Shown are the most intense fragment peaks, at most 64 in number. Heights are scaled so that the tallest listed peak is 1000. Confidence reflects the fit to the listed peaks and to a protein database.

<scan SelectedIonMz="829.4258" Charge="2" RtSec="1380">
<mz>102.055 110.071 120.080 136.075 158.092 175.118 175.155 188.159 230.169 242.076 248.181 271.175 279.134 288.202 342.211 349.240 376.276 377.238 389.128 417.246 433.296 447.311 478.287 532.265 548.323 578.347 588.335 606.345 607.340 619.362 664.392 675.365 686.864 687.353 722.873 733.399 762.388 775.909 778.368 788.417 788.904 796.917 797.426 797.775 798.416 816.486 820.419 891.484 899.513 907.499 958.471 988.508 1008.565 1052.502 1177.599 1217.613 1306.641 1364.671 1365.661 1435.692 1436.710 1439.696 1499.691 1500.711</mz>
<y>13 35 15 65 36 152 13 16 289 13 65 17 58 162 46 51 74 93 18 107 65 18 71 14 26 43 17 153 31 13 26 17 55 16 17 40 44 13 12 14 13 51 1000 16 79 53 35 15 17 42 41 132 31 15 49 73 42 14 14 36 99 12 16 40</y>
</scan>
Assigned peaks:
175.118  y_1 +R
288.202  y_2 +I
417.246  y_3 +E
532.265  y_4 +D
1052.502  y_8
377.238  b_1 +(tmt)-F
478.287  b_2 +T
606.345  b_3 +Q
816.486  b_5 +PL
158.092  y_1-17
271.175  y_2-17
778.368  y_6-64
988.508  y_8-64
1217.613  y_10-64
588.335  b_3-18
899.513  b_6-64
349.240  a_1
578.347  a_3
797.426  p-64^2
820.419  p-18^2
102.055  E immonium
120.080  F immonium
136.075  Y immonium
230.169  tag ion
Best match: (tmt)-FTQPLM(ox)YDEIR 99%
Modified residues: a TMT 6/10/11-plex tag on the N-terminus and oxidation on M6 | Elemental formula: C72[13C]4H117N16[15N]O22S | Explained intensity: 66% | Cleavages seen: 8 of 10 | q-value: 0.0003 | Neutral mass: 1656.837 Da

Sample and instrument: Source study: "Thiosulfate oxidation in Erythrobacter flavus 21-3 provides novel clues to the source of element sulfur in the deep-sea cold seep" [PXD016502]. The sample material stems from Qipengyuania flava. The study asks how the cold-seep bacterium Erythrobacter flavus 21-3, which lacks the Sox complex, oxidises thiosulfate and makes zero-valent sulfur. TMT proteomics compared cells grown in 2216E medium with or without 40 mM thiosulfate, harvested at 18 h and 36 h, in three biological replicates. Candidate genes were then tested with knockout mutants. Conditions of this sample: strain: 21-3; genome: CP032228; material: cells; genotype: wild type; medium: 2216E marine broth in artificial seawater. enzyme=trypsin. Data were collected with HCD fragmentation on Q Exactive Plus.